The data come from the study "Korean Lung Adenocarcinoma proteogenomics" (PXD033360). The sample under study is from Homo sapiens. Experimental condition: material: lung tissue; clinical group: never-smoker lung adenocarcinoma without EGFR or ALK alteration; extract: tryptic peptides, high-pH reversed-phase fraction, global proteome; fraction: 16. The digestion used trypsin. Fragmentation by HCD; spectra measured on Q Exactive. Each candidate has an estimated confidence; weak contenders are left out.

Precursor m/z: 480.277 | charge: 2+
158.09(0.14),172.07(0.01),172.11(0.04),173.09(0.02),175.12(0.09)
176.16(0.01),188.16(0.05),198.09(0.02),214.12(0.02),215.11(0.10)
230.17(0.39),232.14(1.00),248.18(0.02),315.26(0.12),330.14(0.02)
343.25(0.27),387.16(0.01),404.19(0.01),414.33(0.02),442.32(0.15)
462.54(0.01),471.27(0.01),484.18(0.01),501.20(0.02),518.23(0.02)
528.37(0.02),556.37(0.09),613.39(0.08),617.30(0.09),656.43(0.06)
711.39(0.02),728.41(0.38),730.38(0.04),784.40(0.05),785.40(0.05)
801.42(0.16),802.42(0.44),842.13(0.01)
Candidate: [TMT6plex]-LVNGDGR - almost certain
Modifications: a TMT 6/10/11-plex tag on the N-terminus
Chemical formula: C37[13C]4H71N12[15N]O13
Calculated monoisotopic mass: 958.5399 Da
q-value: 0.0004
Protein: Scavenger receptor cysteine-rich domain-containing protein DMBT1 (DMBT1, Q9UGM3)
Position in protein: 104-110
Observed mass: 958.539 Da
Residues the ladder does not order: none
Assignments:
* 158.09 = y1-NH3
* 172.07 = int NG
* 175.12 = y1
* 214.12 = int VN
* 215.11 = y2-NH3
* 230.17 = tag ion
* 232.14 = y2
* 315.26 = a1
* 330.14 = y3-NH3
* 343.25 = b1
* 387.16 = y4-NH3
* 404.19 = y4
* 414.33 = a2
* 442.32 = b2
* 471.27 = precursor-H2O(2+)
* 501.20 = y5-NH3
* 518.23 = y5
* 528.37 = a3
* 556.37 = b3
* 613.39 = b4
* 617.30 = y6
* 711.39 = b5-NH3
* 728.41 = b5